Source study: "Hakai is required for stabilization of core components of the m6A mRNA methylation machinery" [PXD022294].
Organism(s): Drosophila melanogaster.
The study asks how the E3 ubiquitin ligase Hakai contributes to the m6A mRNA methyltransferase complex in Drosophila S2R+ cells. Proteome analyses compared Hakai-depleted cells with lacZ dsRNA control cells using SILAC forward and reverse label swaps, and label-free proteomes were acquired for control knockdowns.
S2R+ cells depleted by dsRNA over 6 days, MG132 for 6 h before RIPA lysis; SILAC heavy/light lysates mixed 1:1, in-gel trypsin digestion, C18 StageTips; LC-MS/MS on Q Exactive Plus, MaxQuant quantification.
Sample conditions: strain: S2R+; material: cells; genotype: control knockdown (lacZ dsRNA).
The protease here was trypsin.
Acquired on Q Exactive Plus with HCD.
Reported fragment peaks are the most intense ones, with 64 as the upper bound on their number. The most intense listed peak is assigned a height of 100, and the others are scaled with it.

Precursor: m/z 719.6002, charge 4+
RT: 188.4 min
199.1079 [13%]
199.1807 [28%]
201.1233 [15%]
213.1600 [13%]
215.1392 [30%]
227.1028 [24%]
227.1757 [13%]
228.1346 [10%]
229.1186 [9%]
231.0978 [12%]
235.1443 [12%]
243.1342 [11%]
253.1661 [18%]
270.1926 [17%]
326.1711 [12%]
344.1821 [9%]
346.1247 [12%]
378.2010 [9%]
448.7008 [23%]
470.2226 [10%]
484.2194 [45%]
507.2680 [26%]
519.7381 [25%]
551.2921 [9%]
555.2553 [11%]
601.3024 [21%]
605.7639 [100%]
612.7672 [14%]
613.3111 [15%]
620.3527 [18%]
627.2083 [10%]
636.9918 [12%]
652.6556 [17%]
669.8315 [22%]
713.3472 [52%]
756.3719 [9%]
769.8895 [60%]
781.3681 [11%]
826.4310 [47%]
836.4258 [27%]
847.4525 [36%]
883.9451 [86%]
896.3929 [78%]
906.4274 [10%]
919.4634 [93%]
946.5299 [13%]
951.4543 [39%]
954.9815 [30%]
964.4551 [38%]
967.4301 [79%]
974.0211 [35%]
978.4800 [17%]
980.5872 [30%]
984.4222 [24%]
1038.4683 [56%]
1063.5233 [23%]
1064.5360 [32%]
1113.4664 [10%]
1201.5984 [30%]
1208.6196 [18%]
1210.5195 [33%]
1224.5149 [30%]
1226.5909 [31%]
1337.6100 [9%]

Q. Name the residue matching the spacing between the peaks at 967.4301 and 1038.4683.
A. The residue matching the gap of 71.0382 is alanine (A), residue mass 71.0371.

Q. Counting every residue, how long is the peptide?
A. 25 residues long.

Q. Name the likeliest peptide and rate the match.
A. IRPEC(nem)GDAAADLISHHIDSEINAFR
Posterior probability: 0.99
Competing matches: none

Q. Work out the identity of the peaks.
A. internal-PE-CO at 199.1079, internal-LI-CO at 199.1807, internal-IS at 201.1233, internal-EI-CO at 215.1392, internal-PE at 227.1028, internal-LI at 227.1757, internal-IN at 228.1346, internal-DL at 229.1186, internal-EI at 243.1342, b2-NH3 at 253.1661, b2 at 270.1926, b7 2+ at 448.7008, b8 2+ at 484.2194, y4 at 507.2680, b9 2+ at 519.7381, y14 3+ at 551.2921, b10 2+ at 555.2553, y10 2+ at 601.3024, b11 2+ at 612.7672, y16 3+ at 613.3111, y5 at 620.3527, internal-PEC(nem)GD at 627.2083, y17 3+ at 636.9918, y11 2+ at 669.8315, y12 2+ at 713.3472, y13 2+ at 769.8895, b6 at 781.3681, y14 2+ at 826.4310, y7 at 836.4258, y15 2+ at 883.9451, b7 at 896.3929, b16 2+ at 906.4274, y16 2+ at 919.4634, y8 at 951.4543, y17 2+ at 954.9815, b8 at 967.4301, b9 at 1038.4683, y9 at 1064.5360, y10 at 1201.5984, b12 at 1337.6100